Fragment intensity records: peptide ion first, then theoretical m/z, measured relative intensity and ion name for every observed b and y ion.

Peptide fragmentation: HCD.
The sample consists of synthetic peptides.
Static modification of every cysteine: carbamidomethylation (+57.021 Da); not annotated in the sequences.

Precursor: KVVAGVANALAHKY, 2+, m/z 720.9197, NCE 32
1312.7372 <21> [y13]
1213.6688 <100> [y12]
1131.6633 <30> [b12]
1114.6003 <91> [y11]
1043.5632 <88> [y10]
986.5418 <15> [y9]
887.4734 <61> [y8]
816.4363 <24> [y7]
810.4832 <9> [b9]
702.3933 <15> [y6]
656.8723 <9> [y13++]
631.3562 <18> [y5]
630.3828 <67> [b13++]
625.4032 <12> [b7]
607.3380 <24> [y12++]
557.8038 <12> [y11++]
554.3661 <27> [b6]
522.2853 <9> [y10++]
518.2722 <36> [y4]
455.2976 <18> [b5]
447.2350 <76> [y3]
398.2762 <39> [b4]
327.2391 <45> [b3]
310.1761 <97> [y2]
228.1707 <36> [b2]
182.0812 <21> [y1]

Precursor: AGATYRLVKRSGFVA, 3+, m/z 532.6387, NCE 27
863.5098 <2> [y8]
832.4676 <2> [b8]
764.4413 <8> [y7]
762.9359 <86> [y14++]
753.9306 <85> [b14++]
734.4252 <52> [y13++]
733.3992 <4> [b7]
704.3964 <100> [b13++]
698.9066 <42> [y12++]
648.3828 <16> [y11++]
636.3464 <2> [y6]
630.8622 <3> [b12++]
620.3151 <2> [b6]
566.8511 <2> [y10++]
558.8354 <3> [b10++]
416.7374 <2> [b8++]
382.7243 <1> [y7++]
367.2032 <3> [b7++]
310.6612 <3> [b6++]
301.1506 <3> [b4]
200.1030 <9> [b3]
189.1234 <11> [y2]
129.0659 <23> [b2]

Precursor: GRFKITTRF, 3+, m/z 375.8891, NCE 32
637.3668 <16> [y5]
602.3773 <2> [b5]
524.2827 <100> [y4]
489.2932 <67> [b4]
423.2350 <25> [y3]
361.1983 <11> [b3]
322.1874 <3> [y2]
301.6923 <15> [b5++]
245.1503 <4> [b4++]
214.1299 <24> [b2]
166.0863 <4> [y1]

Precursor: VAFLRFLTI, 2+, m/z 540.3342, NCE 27
980.5928 <39> [y8]
948.5665 <32> [b8]
909.5557 <100> [y7]
847.5189 <50> [b7]
762.4872 <26> [y6]
734.4348 <12> [b6]
649.4032 <18> [y5]
587.3664 <9> [b5]
474.7869 <4> [b8++]
455.2815 <8> [y7++]
424.2631 <3> [b7++]
367.7210 <2> [b6++]
318.1812 <9> [b3]
233.1496 <44> [y2]
171.1128 <40> [b2]
132.1019 <21> [y1]